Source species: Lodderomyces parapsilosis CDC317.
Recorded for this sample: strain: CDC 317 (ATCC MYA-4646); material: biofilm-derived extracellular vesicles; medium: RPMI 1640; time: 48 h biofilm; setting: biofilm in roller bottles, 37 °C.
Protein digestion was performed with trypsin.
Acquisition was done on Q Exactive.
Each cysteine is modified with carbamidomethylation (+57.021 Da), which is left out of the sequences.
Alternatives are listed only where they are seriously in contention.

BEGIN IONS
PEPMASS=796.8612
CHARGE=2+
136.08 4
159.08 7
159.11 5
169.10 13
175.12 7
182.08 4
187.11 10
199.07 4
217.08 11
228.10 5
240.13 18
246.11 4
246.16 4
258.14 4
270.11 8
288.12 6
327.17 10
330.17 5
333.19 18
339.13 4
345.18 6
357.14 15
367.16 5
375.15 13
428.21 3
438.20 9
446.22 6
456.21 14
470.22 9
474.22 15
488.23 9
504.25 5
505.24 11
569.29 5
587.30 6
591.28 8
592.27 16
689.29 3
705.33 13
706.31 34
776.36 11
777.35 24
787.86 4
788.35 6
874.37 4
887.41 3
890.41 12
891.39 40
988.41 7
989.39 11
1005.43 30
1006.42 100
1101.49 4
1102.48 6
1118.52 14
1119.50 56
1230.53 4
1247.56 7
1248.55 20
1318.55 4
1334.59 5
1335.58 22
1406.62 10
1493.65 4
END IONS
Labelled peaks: y1 (175.12); y2 (246.16); y3 (333.19); y5 (505.24); y6 (592.27); y7 (706.31); y8 (777.35); y9 (891.39); y10 (1006.42); y11 (1119.50); y12 (1248.55); y13 (1335.58); y14 (1406.62); y15 (1493.65); b2 (187.11); b3 (258.14); b4 (345.18); b5 (474.22); b6 (587.30); b9 (887.41); y7-NH3 (689.29); y9-NH3 (874.37); y10-H2O (988.41); y10-NH3 (989.39); y11-H2O (1101.49); y11-NH3 (1102.48); y12-H2O (1230.53); y13-NH3 (1318.55); b2-H2O (169.10); b3-H2O (240.13); b4-H2O (327.17); b5-H2O (456.21); b6-H2O (569.29); a2 (159.11); a5 (446.22); p-H2O²⁺ (787.86); p-NH3²⁺ (788.35); SA internal (159.08); SE-H2O internal (199.07); SE internal (217.08); SAS-H2O internal (228.10); SAS internal (246.11); ASE-H2O internal (270.11); ASE internal (288.12); SEI internal (330.17); SASE internal (375.15)
Candidate peptides: {"VSASEIDNANSGN[Deamidated]SAR": "90%", "VSASEIDNAN[Deamidated]SGNSAR": "10%"}
These differ only in where the modification sits.
Calculated monoisotopic mass: 1591.7074 Da
Error: +0.3 ppm
Bond coverage: 14 of 15
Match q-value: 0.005
Species: Candida parapsilosis
Residues whose order the peaks leave open: G12-N13